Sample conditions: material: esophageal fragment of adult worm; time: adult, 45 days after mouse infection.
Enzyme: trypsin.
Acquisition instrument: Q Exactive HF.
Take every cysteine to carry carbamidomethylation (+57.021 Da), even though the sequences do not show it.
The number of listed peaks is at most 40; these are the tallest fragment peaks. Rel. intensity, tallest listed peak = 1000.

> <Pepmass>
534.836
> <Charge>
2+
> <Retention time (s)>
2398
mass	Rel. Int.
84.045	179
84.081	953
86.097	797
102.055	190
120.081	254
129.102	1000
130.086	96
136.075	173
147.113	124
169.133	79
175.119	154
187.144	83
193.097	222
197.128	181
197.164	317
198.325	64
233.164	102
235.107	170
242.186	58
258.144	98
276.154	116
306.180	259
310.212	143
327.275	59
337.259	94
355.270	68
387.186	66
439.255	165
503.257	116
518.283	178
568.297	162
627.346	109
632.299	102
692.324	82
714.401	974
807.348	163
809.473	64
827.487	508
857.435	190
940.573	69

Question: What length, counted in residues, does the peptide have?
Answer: 9 residues in total.

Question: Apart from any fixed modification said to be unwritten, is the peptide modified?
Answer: Nope.

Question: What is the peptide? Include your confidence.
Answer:
1. KILPVLEEK | 99%

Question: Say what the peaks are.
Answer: 147.113 = y1, 276.154 = y2, 518.283 = y4, 714.401 = y6, 827.487 = y7, 940.573 = y8, 242.186 = b2, 355.270 = b3, 129.102 = y1-18, 130.086 = y1-17, 258.144 = y2-18, 387.186 = y3-18, 809.473 = y7-18, 337.259 = b3-18, 327.275 = a3, 310.212 = internal-LPV, 439.255 = internal-PVLE, 568.297 = internal-PVLEE, 84.045 = imm. E-18, 84.081 = imm. K-17, 86.097 = imm. L/I, 102.055 = imm. E

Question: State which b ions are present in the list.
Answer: b2 and b3.

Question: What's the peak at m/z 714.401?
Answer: The ion observed at m/z 714.401 is y6. It represents the last 6 residues (PVLEEK), charge 1+.

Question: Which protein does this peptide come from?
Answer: Putative prefoldin subunit (A0A3Q0KHP7), residues 117 to 125.